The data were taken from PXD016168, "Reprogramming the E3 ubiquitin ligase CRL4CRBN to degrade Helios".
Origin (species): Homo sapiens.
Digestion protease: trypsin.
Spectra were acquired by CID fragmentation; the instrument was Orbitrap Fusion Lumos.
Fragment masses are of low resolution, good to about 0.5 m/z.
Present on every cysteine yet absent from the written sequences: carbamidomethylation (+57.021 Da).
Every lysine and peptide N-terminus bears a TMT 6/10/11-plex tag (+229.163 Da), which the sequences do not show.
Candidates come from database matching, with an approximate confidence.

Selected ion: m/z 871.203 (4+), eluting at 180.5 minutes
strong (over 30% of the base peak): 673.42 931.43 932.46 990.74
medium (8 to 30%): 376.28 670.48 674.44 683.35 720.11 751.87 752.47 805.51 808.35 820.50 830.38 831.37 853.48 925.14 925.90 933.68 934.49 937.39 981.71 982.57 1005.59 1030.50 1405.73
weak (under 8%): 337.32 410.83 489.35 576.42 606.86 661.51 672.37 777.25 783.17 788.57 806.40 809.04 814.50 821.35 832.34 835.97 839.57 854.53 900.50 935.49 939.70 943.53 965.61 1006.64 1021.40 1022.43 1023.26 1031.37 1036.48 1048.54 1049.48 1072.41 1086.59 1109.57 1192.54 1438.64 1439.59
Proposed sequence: TVGTQDTPYM[+15.9949]VNGQEIPADTLGQFPSIK
Confidence: 99%
PTMs: oxidation on M10; Intensity explained: 62%; Backbone bonds with an ion: 15 of 27; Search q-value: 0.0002; Protein's organism: Homo sapiens; Residues the ladder does not order: T1-T7, P8-Y9, Q14-E15, A18-L21, G22-Q23
Annotated peaks: 376.28 (y1 +K) | 489.35 (y2 +I) | 576.42 (y3 +S) | 673.42 (y4 +P) | 337.32 (y4^2+) | 820.50 (y5 +F) | 410.83 (y5^2+) | 1005.59 (y7 +GQ) | 1405.73 (y11) | 751.87 (y12^2+ +P) | 808.35 (y13^2+ +I) | 937.39 (y15^2+ +QE) | 965.61 (y16^2+ +G) | 932.46 (b7) | 1192.54 (b9 +PY) | 670.48 (b10^2+ +M[+15.9949]) | 1438.64 (b11 +V) | 720.11 (b11^2+) | 805.51 (b13^2+ +NG) | 990.74 (b16^2+ +QEI) | 931.43 (y6-17) | 925.14 (b15-18^2+) | 981.71 (b16-18^2+) | 1030.50 (b17-18^2+ or b17-17^2+) | 674.44 (y4 13C) | 821.35 (y5 13C) | 1006.64 (y7 13C)